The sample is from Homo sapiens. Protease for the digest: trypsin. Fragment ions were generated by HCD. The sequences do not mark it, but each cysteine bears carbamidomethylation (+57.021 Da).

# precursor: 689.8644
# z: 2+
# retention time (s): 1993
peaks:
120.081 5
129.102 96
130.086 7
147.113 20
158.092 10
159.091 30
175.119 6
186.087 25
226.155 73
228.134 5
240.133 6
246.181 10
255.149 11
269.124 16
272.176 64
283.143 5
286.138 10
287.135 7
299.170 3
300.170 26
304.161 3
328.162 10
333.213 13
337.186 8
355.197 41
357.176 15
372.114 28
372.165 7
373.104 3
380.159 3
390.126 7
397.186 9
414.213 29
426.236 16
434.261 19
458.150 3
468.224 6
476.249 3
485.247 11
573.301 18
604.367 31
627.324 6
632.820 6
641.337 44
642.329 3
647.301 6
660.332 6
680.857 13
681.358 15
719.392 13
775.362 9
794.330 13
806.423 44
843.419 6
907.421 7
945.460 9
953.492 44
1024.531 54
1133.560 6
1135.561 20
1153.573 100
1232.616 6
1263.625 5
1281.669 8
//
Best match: PKEAFSDGITSVK
Match probability: 0.99
Modified residues: none
Mass error: +0.2 ppm
Matched intensity: 66%
From protein: Asparagine synthetase [glutamine-hydrolyzing] (ASNS, P08243)
Measured neutral mass: 1377.714 Da
Residues whose order the peaks leave open: G8-I9
Interpreted peaks:
m/z 120.081: immonium F
m/z 129.102: y1-H2O
m/z 130.086: y1-NH3
m/z 147.113: y1
m/z 226.155: b2
m/z 246.181: y2
m/z 286.138: internal DGI
m/z 333.213: y3
m/z 337.186: b3-H2O
m/z 355.197: b3
m/z 426.236: b4
m/z 434.261: y4
m/z 476.249: internal KEAF
m/z 573.301: b5
m/z 604.367: y6
m/z 632.820: y12-NH3++
m/z 641.337: y12++
m/z 642.329: b6-H2O
m/z 660.332: b6
m/z 680.857: prec-H2O++
m/z 681.358: prec-H2O++ iso1
m/z 719.392: y7
m/z 775.362: b7
m/z 806.423: y8
m/z 945.460: b9
m/z 953.492: y9
m/z 1024.531: y10
m/z 1135.561: y11-H2O
m/z 1153.573: y11
m/z 1232.616: b12
m/z 1281.669: y12